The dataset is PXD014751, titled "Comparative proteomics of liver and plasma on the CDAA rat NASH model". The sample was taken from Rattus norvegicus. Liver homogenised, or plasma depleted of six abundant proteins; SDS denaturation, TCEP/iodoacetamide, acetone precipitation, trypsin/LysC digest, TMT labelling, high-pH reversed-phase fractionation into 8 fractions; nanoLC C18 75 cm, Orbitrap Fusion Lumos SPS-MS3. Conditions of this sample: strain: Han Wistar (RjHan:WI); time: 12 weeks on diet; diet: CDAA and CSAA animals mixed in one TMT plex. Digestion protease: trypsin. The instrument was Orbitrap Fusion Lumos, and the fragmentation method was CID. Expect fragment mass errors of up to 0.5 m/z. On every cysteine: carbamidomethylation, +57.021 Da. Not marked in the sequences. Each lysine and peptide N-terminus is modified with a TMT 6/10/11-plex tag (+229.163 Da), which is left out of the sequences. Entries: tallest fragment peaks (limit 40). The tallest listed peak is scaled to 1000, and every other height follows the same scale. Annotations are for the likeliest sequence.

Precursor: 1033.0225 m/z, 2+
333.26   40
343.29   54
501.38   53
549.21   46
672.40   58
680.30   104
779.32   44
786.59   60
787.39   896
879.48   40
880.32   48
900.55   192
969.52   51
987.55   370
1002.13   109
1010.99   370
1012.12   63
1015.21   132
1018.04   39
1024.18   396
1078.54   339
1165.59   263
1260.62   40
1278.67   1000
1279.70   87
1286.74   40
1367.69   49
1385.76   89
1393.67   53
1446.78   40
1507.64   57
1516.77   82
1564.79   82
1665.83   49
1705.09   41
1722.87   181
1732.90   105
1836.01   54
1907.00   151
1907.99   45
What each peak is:
  333.26 y3
  549.21 y5
  680.30 y6
  779.32 y7
  880.32 y8
  1078.54 y10
  1165.59 y11
  1278.67 y12
  1393.67 y13
  1507.64 y14
  1564.79 y15
  1665.83 y16
  1722.87 y17
  343.29 b1
  501.38 b3
  672.40 b5
  787.39 b6
  900.55 b7
  987.55 b8
  1286.74 b11
  1385.76 b12
  1516.77 b13
  1732.90 b15
  1260.62 y12-H2O
  969.52 b8-H2O
  1367.69 b12-H2O
  1024.18 parent-H2O^2
  1279.70 y12+i
Suggested sequence: LGTGNDLSPTTVMSEGTR - 0.99
Modified residues: only the fixed ones; Precursor error: -2.7 ppm; Cleavages seen: 13 of 17; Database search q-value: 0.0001; Protein: Flavin reductase (NADPH) (Blvrb, A0A8I5ZUN1); Location: 75-92; Measured neutral mass: 2064.030 Da; Order not fixed by the main ion series: P9-T10, S14-E15, G16-R18